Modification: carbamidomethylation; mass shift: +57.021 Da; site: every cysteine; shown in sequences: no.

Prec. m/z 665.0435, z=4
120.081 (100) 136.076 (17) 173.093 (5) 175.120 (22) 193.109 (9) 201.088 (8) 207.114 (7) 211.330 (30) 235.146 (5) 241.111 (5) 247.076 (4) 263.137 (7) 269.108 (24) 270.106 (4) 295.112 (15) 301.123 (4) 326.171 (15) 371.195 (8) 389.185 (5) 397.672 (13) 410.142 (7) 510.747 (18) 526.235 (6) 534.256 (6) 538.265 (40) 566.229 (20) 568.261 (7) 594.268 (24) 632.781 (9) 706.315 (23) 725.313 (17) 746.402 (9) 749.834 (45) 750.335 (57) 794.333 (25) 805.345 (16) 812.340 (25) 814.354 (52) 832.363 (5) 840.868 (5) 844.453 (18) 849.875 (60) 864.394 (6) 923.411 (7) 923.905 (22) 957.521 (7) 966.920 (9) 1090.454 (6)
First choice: HMPLDMSFAESFEDRNPDAYER
Estimated confidence: confident, 99%
Mods: none | Monoisotopic mass: 2656.1322 Da | Share of listed intensity explained: 77% | Cleavages seen: 15 of 21 | Species: Brucella abortus | Measured neutral mass: 2656.145 Da | Order not fixed by the main ion series: H1-M2, P3-D5, P17-D18, A19-E21
Explained peaks: 175.120 is y1, 538.265 is y4, 750.335 is y6, 864.394 is y7, 510.747 is y8++, 568.261 is y9++, 632.781 is y10++, 706.315 is y11++, 749.834 is y12++, 814.354 is y13++, 849.875 is y14++, 923.411 is y15++, 966.920 is y16++, 269.108 is b2, 594.268 is b5, 725.313 is b6, 812.340 is b7, 805.345 is y13-H2O++, 840.868 is y14-H2O++, 794.333 is b7-H2O, 397.672 is b7-H2O++, 241.111 is a2, 173.093 is AE-CO internal, 201.088 is AE internal, 247.076 is DM internal, 326.171 is PLD internal, 120.081 is immonium F, 136.076 is immonium Y

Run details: This one is from Brucella abortus. Recorded for this sample: strain: 104-M; material: cells. Enzyme: trypsin. The instrument was Q Exactive.